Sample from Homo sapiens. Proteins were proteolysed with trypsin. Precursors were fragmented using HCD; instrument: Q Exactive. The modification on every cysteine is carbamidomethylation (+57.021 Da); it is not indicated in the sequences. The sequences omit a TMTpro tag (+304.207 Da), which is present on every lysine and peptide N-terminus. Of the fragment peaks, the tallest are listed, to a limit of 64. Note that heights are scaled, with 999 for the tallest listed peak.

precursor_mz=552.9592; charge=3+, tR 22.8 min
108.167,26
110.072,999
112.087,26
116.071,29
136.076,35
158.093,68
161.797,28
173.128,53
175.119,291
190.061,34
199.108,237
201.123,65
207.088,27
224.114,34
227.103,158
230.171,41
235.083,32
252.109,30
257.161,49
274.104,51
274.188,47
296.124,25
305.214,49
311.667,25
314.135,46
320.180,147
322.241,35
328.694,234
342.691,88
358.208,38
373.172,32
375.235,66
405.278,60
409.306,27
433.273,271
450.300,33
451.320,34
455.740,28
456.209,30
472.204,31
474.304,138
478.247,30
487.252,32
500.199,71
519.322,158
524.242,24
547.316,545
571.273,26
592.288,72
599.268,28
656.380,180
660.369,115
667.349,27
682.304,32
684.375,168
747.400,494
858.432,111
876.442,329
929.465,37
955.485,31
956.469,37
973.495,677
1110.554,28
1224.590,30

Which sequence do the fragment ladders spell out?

The precursor ion at m/z 552.9592 carries charge 3+, so its neutral mass is 1655.856 Da.

Reading the y ions from the C-terminus, with water plus a proton (19.018) as the start:
y1 175.119: +156.101 = R
y2 274.188: +99.069 = V
y3 375.235: +101.047 = T
y4 474.304: +99.069 = V
y(n) 660.369: +186.065 = possibly W, or A + D, or E + G
y(n) 747.400: +87.031 = S
y(n) 876.442: +129.042 = E
y(n) 973.495: +97.053 = P
y(n) 1110.554: +137.059 = H
y(n) 1224.590: +114.036 = N
From the last y ion to the intact peptide (MH+): 432.27 = Q with the terminal +304.21

b-ion series, N-terminus onward, starting at 1.007 (a proton):
b1 433.273: +432.266 = Q with the terminal +304.21
b2 547.316: +114.043 = N
b3 684.375: +137.059 = H

These steps get as far as QNHPES{186.065}VTVR, leaving the gaps open.

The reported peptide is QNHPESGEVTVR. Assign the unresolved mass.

186.065: GE, 186.064 by calculation
Whole peptide: calculated 1655.855 Da, measured 1655.856.

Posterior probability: 99%
Marked peaks:
- H immonium, 110.072
- R-NH3 immonium, 112.087
- y(1)-NH3+, 158.093
- internal-VT-CO, 173.128
- y(1)+, 175.119
- internal-PE-CO, 199.108
- internal-VT, 201.123
- internal-NH-CO, 224.114
- internal-PE, 227.103
- internal-NH, 252.109
- y(2)-NH3+, 257.161
- internal-ESG, 274.104
- y(2)+, 274.188
- internal-PES-H2O, 296.124
- intact tag, 305.214
- internal-PES, 314.135
- b(3)++, 342.691
- y(3)-NH3+, 358.208
- internal-SGEV, 373.172
- y(3)+, 375.235
- a(1)+, 405.278
- b(1)+, 433.273
- b(5)++, 455.740
- y(4)+, 474.304
- y(9)-H2O++, 478.247
- y(9)++, 487.252
- internal-PESGE, 500.199
- a(2)+, 519.322
- b(2)+, 547.316
- b(8)++, 592.288
- internal-PESGEV, 599.268
- a(3)+, 656.380
- y(6)+, 660.369
- b(3)-NH3+, 667.349
- b(3)+, 684.375
- y(7)+, 747.400
- y(8)-H2O+, 858.432
- y(8)+, 876.442
- y(9)-H2O+, 955.485
- y(9)-NH3+, 956.469
- y(9)+, 973.495
- y(10)+, 1110.554
- y(11)+, 1224.590